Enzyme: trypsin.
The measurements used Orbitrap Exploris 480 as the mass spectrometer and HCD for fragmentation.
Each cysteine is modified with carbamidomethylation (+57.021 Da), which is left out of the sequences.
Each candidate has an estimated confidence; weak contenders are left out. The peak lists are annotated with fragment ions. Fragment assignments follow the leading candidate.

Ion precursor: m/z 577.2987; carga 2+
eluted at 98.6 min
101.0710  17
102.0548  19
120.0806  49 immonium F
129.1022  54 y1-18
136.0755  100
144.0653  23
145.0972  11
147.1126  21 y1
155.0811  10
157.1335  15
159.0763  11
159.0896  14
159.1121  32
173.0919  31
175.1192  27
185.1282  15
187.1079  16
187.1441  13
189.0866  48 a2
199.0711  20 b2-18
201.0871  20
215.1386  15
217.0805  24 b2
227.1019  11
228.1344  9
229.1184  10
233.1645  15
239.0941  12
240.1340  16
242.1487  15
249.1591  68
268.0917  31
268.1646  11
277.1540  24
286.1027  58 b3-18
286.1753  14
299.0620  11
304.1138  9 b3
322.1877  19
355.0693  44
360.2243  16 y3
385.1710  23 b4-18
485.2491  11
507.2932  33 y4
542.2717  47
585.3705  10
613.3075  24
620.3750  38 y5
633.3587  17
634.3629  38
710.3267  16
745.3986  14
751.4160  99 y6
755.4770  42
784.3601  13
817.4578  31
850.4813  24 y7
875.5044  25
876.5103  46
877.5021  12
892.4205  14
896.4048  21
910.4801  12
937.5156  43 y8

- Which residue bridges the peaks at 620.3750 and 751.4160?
  The gap is 131.0410, which matches methionine (M), residue mass 131.0405.

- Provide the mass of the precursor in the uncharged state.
  Taking the proton mass 1.00728 off the m/z and then multiplying by 2 gives 1152.583 Da.

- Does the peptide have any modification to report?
  No modification to report.

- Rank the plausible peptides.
  DTSVMIFNVK
Confidence: confident, 99%

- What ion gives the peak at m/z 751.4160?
  The ion observed at m/z 751.4160 is y6. It represents the last 6 residues (MIFNVK), charge 1+.